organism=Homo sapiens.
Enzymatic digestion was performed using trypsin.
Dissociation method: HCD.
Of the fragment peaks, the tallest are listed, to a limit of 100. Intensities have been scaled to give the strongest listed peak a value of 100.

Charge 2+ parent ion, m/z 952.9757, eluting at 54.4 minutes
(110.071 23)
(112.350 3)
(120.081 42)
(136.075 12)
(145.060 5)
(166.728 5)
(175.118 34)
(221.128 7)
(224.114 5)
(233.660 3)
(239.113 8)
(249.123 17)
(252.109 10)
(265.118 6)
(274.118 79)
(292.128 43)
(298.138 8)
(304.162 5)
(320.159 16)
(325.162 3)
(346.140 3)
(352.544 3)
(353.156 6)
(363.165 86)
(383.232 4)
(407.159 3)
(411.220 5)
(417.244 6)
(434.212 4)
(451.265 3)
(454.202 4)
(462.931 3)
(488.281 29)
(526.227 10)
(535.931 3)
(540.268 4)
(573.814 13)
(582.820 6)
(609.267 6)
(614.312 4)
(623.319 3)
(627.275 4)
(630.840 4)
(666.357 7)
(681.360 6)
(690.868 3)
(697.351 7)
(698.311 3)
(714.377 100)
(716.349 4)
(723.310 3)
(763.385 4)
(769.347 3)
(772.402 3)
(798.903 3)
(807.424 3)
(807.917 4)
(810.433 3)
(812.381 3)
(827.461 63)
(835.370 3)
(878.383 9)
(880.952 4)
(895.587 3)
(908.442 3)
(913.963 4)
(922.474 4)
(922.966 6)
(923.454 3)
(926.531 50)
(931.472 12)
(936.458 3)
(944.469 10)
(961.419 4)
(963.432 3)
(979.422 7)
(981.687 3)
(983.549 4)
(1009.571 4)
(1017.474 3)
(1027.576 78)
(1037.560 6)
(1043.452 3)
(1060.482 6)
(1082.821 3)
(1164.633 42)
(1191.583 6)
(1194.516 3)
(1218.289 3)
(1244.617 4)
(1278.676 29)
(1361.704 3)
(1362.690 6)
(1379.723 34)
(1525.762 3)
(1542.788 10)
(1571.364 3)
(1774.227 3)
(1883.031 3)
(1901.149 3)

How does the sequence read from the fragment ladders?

Precursor m/z = 952.9757, charge = 2+, neutral mass = 1903.937 Da.

y series, read from the C-terminus, beginning at water plus a proton (19.018):
y1 175.118: +156.100 = R
y2 304.162: +129.044 = E
y3 417.244: +113.082 = L/I
y4 488.281: +71.037 = A
y6 714.377: +226.096 = perhaps E + P (order unknown)
y7 827.461: +113.084 = L/I
y8 926.531: +99.070 = V
y9 1027.576: +101.045 = T
y10 1164.633: +137.057 = H
y11 1278.676: +114.043 = N
y12 1379.723: +101.047 = T
y13 1542.788: +163.065 = Y
End of the y ladder to MH+: 362.16 = a stretch that the mass alone does not identify

Beginning at a proton (1.007), read the b ions from the N-terminus:
b ion 145.060: +144.053 = perhaps G + S (order unknown)
b ion 292.128: +147.068 = F
b ion 363.165: +71.037 = A
b ion 526.227: +163.062 = Y
b ion 627.275: +101.048 = T
b ion 878.383: +251.108 = perhaps H + N (order unknown)
b ion 979.422: +101.039 = T
b ion 1191.583: +212.161 = perhaps L/I + V (order unknown)

The steps fix [144.053 Da]FAYTNHTVL[226.096 Da]ALER, where a mass stands for residues that they leave open. L = Leu or Ile.

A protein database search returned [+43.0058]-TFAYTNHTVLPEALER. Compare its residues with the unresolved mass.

Gap 144.053 -> [+43.0058]-T (144.053)
Gap 226.096 -> PE (226.095)
The peptide's calculated mass is 1903.943 Da.

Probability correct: 99%
Annotated peaks:
175.12 → y1
304.16 → y2
417.24 → y3
488.28 → y4
714.38 → y6
827.46 → y7
926.53 → y8
1027.58 → y9
1164.63 → y10
582.82 → y10^2
1278.68 → y11
1379.72 → y12
1542.79 → y13
807.42 → y14^2
880.95 → y15^2
145.06 → b1
292.13 → b2
363.17 → b3
526.23 → b4
627.28 → b5
878.38 → b7
979.42 → b8
1191.58 → b10
697.35 → y6-17
810.43 → y7-17
1009.57 → y9-18
573.81 → y10-18^2
630.84 → y11-18^2
1361.70 → y12-18
1362.69 → y12-17
681.36 → y12-18^2
1525.76 → y13-17
763.39 → y13-17^2
798.90 → y14-17^2
274.12 → b2-18
609.27 → b5-18
723.31 → b6-18
961.42 → b8-18
1060.48 → b9-18
944.47 → p-17^2
224.11 → int NH-28
239.11 → int HT
252.11 → int NH
265.12 → int YT
298.14 → int PEA
353.16 → int TNH
411.22 → int LPEA
451.27 → int HTVL
454.20 → int TNHT
540.27 → int PEALE
110.07 → immonium H
120.08 → immonium F
136.08 → immonium Y